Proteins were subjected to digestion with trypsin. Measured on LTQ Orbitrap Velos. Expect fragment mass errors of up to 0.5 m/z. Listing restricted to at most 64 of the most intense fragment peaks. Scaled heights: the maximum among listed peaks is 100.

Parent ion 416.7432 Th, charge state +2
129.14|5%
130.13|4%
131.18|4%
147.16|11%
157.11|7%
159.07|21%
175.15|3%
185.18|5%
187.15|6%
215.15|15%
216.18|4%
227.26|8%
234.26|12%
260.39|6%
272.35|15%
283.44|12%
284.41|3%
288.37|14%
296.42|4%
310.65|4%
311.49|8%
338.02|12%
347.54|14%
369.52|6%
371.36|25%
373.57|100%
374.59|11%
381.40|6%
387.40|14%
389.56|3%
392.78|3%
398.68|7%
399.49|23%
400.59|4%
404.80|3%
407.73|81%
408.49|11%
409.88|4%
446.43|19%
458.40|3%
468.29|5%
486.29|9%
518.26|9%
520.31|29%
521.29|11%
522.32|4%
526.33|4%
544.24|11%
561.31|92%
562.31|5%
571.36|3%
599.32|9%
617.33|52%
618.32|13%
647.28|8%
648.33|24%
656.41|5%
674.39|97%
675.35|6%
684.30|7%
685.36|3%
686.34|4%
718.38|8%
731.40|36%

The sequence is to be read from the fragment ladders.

The 2+ precursor ion, m/z 416.7432, has neutral mass 831.472 Da.

Reading the y ions from the C-terminus, with water plus a proton (19.018) as the start:
y1 147.16: +128.14 = K/Q
y2 234.26: +87.10 = S
y3 347.54: +113.28 = L/I
y4 446.43: +98.89 = V
y5 561.31: +114.88 = D
y6 674.39: +113.08 = L/I
y7 731.40: +57.01 = G
Difference between MH+ and the last y ion: 101.08 = T

b ions, from the N-terminus, starting at a proton (1.007):
b2 159.07: +158.06 = a gap that could be A + S, or G + T
b3 272.35: +113.28 = L/I
b4 387.40: +115.05 = D
b5 486.29: +98.89 = V
b6 599.32: +113.03 = L/I
b7 686.34: +87.02 = S
Going from the last b ion to the whole peptide (MH+ minus water): 128.13 = K/Q

Peptide matched to the spectrum: TGLDVISK, computed mass 831.470 Da. The ladders do not distinguish L from I or K from Q.

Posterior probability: 99%
Peak assignments:
674.39,y(6)
561.31,y(5)
407.73,prec-18(2+)
731.40,y(7)
159.07,b(2)
446.43,y(4)
272.35,b(3)
387.40,b(4)
347.54,y(3)
338.02,y(6)(2+)
234.26,y(2)
147.16,y(1)
486.29,b(5)
599.32,b(6)
675.35,y(6) iso1
656.41,y(6)-18
562.31,y(5) iso1
129.14,y(1)-18
468.29,b(5)-18
131.18,a(2)
686.34,b(7)